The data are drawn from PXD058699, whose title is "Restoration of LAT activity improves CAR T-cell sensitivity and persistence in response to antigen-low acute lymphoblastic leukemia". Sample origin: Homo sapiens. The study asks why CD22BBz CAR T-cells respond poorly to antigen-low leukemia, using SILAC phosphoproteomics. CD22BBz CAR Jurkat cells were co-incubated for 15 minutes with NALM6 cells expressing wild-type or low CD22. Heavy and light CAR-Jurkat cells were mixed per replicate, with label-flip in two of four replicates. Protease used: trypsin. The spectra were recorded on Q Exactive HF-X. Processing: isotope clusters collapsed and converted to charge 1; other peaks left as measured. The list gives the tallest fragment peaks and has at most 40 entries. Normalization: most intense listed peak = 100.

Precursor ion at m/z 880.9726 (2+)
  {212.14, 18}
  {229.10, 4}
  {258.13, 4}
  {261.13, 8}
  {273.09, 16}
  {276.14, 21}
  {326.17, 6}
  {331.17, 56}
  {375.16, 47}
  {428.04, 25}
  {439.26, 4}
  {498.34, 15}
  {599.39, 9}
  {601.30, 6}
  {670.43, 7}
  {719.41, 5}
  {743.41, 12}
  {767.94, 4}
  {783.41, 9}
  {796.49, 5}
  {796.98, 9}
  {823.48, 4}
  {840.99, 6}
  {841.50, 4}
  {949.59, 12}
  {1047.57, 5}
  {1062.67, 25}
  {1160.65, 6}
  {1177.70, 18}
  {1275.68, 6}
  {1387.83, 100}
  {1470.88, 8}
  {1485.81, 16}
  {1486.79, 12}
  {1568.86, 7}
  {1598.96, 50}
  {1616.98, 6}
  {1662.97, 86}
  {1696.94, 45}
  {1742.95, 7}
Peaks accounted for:
212.14 → b2-CH4SO+
258.13 → b2-H2O+
276.14 → b2+
326.17 → int(PLD)
439.26 → int(PLDL)
498.34 → y4+
599.39 → y5+
601.30 → b5+
670.43 → y6+
743.41 → y13++
767.94 → y14-H3PO4++
783.41 → b7-H3PO4+
949.59 → y9-H3PO4+
1047.57 → y9+
1062.67 → y10-H3PO4+
1160.65 → y10+
1177.70 → y11-H3PO4+
1275.68 → y11+
1387.83 → y13-H3PO4+
1485.81 → y13+
1568.86 → y14-CH4SO+
Top hit: KM(ox)PLDLS(ph)PLATPIIR
How sure: 0.99
Other contenders: none found
Modified residues: oxidation on M2 and phosphorylation on S7
Calculated mass: 1759.9307 Da
Matched intensity: 43%
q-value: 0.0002